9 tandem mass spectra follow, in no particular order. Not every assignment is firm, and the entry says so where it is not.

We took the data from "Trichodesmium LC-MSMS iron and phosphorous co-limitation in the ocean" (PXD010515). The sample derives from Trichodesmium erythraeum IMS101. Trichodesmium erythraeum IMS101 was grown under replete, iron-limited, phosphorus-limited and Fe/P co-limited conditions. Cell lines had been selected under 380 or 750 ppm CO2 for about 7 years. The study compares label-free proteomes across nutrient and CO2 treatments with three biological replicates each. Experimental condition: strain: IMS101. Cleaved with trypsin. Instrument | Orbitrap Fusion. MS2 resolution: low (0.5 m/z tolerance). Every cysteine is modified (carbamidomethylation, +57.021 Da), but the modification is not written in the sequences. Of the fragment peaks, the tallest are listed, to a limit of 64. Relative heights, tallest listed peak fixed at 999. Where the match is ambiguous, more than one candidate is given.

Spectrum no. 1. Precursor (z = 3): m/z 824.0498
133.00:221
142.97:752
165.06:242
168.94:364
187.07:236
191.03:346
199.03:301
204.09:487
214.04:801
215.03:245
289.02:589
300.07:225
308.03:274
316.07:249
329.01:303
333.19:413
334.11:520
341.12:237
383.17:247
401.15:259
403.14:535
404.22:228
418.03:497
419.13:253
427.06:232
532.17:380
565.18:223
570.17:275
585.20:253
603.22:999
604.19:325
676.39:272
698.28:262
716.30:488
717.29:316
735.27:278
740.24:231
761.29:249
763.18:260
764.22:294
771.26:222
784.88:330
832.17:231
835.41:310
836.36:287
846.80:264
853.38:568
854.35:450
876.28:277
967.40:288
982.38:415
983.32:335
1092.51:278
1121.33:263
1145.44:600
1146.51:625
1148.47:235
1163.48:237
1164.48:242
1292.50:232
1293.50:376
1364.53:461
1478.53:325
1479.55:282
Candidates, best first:
1. AAAFCQETLDAFYEHIAEAQGK 99%
Calculated mass: 2469.1271 Da; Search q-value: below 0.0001; Protein's organism: Trichodesmium erythraeum; Order taken from the database: F4-E7, T8-L9, D10-A11, A19-Q20, G21-K22
Fragment ions: 603.22 (y6); 214.04 (b3); 142.97 (b2); 1145.44 (y10); 853.38 (y8); 403.14 (y4); 716.30 (y7); 204.09 (y2); 982.38 (y9); 532.17 (y5); 604.19 (y6 iso1); 1478.53 (y13); 1479.55 (y13 iso1); 846.80 (y15++); 698.28 (y7-H2O); 585.20 (y6-H2O); 761.29 (b7-NH3); 1164.48 (y20++); 187.07 (y2-NH3); 1292.50 (y11); 427.06 (y8++); 740.24 (y13++); 565.18 (y15+++)

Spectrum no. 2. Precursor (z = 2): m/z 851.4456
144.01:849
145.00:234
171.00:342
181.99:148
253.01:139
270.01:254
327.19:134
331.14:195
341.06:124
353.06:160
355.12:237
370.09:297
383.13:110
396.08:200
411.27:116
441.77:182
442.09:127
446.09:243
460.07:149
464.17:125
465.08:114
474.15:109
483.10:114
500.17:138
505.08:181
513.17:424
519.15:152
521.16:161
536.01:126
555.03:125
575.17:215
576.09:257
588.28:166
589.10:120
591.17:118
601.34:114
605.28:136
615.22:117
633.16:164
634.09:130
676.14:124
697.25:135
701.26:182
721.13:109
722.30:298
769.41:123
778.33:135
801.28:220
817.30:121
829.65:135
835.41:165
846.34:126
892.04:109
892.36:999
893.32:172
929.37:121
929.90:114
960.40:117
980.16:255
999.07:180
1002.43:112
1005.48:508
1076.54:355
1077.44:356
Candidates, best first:
1. LRELDDAAALEMVQK 90%
Calculated mass: 1700.8767 Da; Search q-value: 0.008; Protein's organism: Trichodesmium erythraeum; Order taken from the database: L1-R2, E3-D6, A7-K15
Fragment ions: 270.01 (b2); 960.40 (y9)

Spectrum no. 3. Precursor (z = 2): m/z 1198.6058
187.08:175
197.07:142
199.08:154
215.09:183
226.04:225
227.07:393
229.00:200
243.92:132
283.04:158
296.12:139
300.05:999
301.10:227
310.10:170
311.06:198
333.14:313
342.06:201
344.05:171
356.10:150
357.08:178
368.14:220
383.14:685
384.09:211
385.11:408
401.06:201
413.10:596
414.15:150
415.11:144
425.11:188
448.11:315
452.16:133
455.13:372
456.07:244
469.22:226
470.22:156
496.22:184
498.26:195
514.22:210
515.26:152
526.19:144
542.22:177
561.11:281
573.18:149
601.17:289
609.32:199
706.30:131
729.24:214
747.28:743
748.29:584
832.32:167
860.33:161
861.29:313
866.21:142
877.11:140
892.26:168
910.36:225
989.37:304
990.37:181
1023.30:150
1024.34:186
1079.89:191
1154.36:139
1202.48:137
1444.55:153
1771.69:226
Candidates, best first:
1. IADLLTPQTGAYYEIWLDGEK 90%
Calculated mass: 2395.1947 Da; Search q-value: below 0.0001; Protein's organism: Trichodesmium erythraeum; Order taken from the database: I1-D3, T6-Y13, G19-K21
Fragment ions: 300.05 (b3); 747.28 (y6); 413.10 (b4); 385.11 (a4); 448.11 (y4); 333.14 (y3); 989.37 (y8); 561.11 (y5); 729.24 (y6-H2O); 609.32 (b6-H2O); 498.26 (a5); 990.37 (y8 iso1); 860.33 (y7); 283.04 (b3-NH3); 414.15 (b4 iso1); 526.19 (b5); 706.30 (b7-H2O)

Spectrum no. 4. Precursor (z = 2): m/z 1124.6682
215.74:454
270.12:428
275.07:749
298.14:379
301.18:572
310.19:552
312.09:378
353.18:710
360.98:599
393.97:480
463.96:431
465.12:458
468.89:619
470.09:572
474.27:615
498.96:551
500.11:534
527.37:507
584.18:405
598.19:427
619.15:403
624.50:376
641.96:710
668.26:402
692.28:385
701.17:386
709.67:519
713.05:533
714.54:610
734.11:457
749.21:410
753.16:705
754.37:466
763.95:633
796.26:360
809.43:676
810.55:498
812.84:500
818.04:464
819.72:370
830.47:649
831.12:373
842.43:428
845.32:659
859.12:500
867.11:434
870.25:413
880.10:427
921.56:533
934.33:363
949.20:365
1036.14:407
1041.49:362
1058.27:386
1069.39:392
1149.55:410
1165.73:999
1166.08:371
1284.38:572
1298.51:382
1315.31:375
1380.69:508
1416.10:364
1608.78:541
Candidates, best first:
1. LQDGILAGTTLPLLVGVNNLVK 60%
Fragment ions: 1165.73 (y11); 1608.78 (y16); 527.37 (b5); 842.43 (y8)

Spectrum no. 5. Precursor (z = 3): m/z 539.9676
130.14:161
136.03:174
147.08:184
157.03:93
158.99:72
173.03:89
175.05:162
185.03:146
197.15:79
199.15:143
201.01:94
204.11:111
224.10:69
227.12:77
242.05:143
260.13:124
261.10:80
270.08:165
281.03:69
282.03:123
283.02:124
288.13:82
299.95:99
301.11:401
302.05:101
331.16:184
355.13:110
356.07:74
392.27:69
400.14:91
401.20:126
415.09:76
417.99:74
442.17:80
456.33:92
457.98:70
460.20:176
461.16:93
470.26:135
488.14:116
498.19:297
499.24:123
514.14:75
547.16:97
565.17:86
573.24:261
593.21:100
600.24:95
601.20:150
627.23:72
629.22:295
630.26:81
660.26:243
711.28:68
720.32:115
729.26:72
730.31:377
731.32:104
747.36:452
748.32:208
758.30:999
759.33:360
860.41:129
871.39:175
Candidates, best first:
1. LRVEMELSSIEAIK 99%
Calculated mass: 1616.8807 Da; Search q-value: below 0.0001; Protein's organism: Trichodesmium erythraeum; Order taken from the database: L1-R2
Fragment ions: 758.30 (b6); 747.36 (y7); 730.31 (a6 or y7-NH3); 759.33 (b6 iso1); 498.19 (b4); 629.22 (b5); 573.24 (y5); 660.26 (y6); 748.32 (y7 iso1); 147.08 (y1); 331.16 (y3); 460.20 (y4); 871.39 (b7); 270.08 (b2); 185.03 (b3++); 242.05 (y2-H2O or a2); 470.26 (a4); 860.41 (y8); 260.13 (y2); 499.24 (b4 iso1); 630.26 (b5 iso1); 442.17 (y4-H2O); 514.14 (b9-H2O++); 729.26 (y7-H2O)

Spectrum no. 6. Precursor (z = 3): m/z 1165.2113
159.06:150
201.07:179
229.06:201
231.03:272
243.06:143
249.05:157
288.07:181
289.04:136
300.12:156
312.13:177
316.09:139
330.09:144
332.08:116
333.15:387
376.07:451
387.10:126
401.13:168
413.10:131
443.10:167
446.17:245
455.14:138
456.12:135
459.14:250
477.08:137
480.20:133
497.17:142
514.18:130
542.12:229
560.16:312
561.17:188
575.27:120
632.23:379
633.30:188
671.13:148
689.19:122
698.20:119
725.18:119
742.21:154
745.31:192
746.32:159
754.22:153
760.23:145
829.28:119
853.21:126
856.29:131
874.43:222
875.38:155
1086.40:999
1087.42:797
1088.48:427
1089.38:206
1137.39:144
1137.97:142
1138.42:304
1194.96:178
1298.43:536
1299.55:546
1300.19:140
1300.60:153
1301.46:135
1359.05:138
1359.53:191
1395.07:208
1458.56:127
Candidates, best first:
1. DLM[Oxidation]TTEASNQIASDLASSSEKPDPDEIGELWK 90%
Calculated mass: 3492.6090 Da; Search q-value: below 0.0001; Protein's organism: Trichodesmium erythraeum; Order taken from the database: D1-L2, E6-A7, S8-I11, A12-K21, P22-D23, P24-D25, W31-K32
Fragment ions: 1086.40 (y9); 1087.42 (y9 iso1); 1299.55 (y11 iso1); 1298.43 (y11); 376.07 (b3); 333.15 (y2); 632.23 (y5); 560.16 (b5-H2O); 1138.42 (b22-H2O++ or b22-NH3++); 459.14 (b4-H2O); 446.17 (y3); 874.43 (y7); 229.06 (b2); 745.31 (y6); 633.30 (y5 iso1); 288.07 (y4++); 201.07 (a2); 875.38 (y7 iso1); 159.06 (immonium W); 760.23 (b7-H2O); 1137.39 (y21++); 316.09 (y2-NH3); 1359.05 (y25++); 477.08 (b4); 1458.56 (y27++); 689.19 (b6-H2O); 575.27 (y4)

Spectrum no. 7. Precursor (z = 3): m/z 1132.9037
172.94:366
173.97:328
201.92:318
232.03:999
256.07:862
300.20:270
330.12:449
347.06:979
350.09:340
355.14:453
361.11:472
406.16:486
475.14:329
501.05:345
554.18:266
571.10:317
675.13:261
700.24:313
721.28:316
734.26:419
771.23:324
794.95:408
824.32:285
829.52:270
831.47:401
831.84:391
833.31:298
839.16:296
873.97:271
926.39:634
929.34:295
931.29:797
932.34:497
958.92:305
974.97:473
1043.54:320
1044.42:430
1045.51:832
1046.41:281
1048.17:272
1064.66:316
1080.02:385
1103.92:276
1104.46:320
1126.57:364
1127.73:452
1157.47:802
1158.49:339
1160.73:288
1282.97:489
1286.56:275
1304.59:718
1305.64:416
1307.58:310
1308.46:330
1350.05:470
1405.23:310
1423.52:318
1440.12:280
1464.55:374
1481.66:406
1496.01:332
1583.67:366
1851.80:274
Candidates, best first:
1. TATVFNSLEYLELAM[Oxidation]NAAHFIITNQQIDGR 90%
Calculated mass: 3395.6820 Da; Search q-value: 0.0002; Protein's organism: Trichodesmium erythraeum; Order taken from the database: T1-A2, T3-S7, L8-L11, E12-L13, A14-N16, A17-H19, T23-Q25, Q26-I27, G29-R30
Fragment ions: 232.03 (y2); 347.06 (y3); 256.07 (b3-H2O); 1157.47 (y10); 931.29 (y8); 1304.59 (y11); 932.34 (y8 iso1); 355.14 (b4-H2O); 1044.42 (y9); 1305.64 (y11 iso1); 1481.66 (b13); 1080.02 (y19++); 1583.67 (y14); 172.94 (b2); 1158.49 (y10 iso1); 721.28 (b7); 1405.23 (b25++); 958.92 (y17++); 1286.56 (y11-H2O)

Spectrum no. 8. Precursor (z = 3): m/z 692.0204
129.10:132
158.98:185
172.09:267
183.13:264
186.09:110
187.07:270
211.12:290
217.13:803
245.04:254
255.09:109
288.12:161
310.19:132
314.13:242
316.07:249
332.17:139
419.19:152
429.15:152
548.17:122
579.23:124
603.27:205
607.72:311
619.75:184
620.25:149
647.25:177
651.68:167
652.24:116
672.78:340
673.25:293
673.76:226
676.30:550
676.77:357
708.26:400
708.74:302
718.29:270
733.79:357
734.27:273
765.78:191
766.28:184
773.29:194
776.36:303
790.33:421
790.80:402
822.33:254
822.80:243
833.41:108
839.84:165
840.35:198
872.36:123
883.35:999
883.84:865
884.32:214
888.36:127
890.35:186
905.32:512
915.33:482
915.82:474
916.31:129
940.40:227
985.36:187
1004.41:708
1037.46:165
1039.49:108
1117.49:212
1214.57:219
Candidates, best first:
1. MLSVLDLPRPDM[Oxidation]SPYAPR 99%
Calculated mass: 2073.0387 Da; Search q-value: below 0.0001; Protein's organism: Trichodesmium erythraeum; Order taken from the database: M1-L2, P8-D11, M12-Y15, A16-R18
Fragment ions: 217.13 (a2); 915.33 (y16++); 708.26 (y12++); 673.25 (y6-NH3); 172.09 (y3++); 245.04 (b2); 822.33 (y14++); 314.13 (b3-H2O); 603.27 (y5 or y10++); 765.78 (y13++); 619.75 (b11++); 651.68 (y11++); 419.19 (y7++); 332.17 (b3); 872.36 (y15++); 255.09 (y2-NH3)

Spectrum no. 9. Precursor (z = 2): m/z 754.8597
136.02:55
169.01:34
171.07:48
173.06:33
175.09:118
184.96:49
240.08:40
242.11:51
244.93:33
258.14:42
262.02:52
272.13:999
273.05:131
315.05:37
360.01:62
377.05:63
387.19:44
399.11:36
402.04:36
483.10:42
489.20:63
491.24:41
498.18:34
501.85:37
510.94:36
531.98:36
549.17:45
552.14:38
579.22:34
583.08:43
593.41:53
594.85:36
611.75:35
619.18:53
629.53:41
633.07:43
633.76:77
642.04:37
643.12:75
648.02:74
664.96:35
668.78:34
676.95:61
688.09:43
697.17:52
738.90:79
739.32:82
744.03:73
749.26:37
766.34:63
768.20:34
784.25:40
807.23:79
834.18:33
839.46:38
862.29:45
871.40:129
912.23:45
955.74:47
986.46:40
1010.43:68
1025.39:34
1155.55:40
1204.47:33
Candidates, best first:
1. FNDFNSNGLLDPR 99%
Calculated mass: 1507.7056 Da; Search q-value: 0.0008; Protein's organism: Trichodesmium erythraeum; Order taken from the database: F1-N2, F4-N5, S6-L10
Fragment ions: 272.13 (y2); 871.40 (y8); 175.09 (y1); 766.34 (y7-H2O); 377.05 (b3); 360.01 (b3-NH3); 262.02 (b2); 387.19 (y3)